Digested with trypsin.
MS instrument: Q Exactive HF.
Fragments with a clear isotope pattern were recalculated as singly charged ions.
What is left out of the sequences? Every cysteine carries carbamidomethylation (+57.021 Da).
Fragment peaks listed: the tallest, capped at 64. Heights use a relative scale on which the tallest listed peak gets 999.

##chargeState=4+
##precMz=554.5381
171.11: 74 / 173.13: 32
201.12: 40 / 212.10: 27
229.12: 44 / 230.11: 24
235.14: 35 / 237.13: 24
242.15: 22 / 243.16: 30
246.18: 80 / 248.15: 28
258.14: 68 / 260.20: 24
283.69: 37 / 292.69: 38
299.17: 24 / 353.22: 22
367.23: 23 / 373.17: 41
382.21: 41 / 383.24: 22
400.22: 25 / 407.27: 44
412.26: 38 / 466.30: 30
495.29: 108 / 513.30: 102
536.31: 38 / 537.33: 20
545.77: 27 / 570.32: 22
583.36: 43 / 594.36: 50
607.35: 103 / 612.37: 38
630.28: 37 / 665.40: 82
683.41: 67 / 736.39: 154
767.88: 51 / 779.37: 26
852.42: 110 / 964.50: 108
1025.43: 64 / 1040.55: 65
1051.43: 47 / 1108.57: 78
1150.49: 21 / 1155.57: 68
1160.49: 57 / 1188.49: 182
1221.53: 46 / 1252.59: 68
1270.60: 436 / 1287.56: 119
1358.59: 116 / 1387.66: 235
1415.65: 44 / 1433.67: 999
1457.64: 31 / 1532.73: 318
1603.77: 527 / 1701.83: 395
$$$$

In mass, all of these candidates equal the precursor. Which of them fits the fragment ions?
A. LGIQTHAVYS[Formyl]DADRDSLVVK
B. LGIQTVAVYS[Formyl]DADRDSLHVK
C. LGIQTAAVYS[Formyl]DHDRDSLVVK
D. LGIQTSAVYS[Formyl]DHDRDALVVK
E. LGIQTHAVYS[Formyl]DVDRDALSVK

B, LGIQTVAVYS[Formyl]DADRDSLHVK.

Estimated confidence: 0.90
Matched peaks: b2 171.11, internal TV-CO 173.13, internal TV 201.12, internal QT-H2O 212.10, internal QT 230.11, internal HV 237.13, internal IQ 242.15, y2 246.18, internal GIQ 299.17, y3 383.24, internal GIQT 400.22, b4 412.26, b5-H2O 495.29, b5 513.30, y5 583.36, b6-H2O 594.36, b6 612.37, b7-H2O 665.40, b7 683.41, y9 1040.55, y10 1155.57, y11-H2O 1252.59, y11 1270.60, y12-H2O 1415.65, y12 1433.67, y13 1532.73, y14 1603.77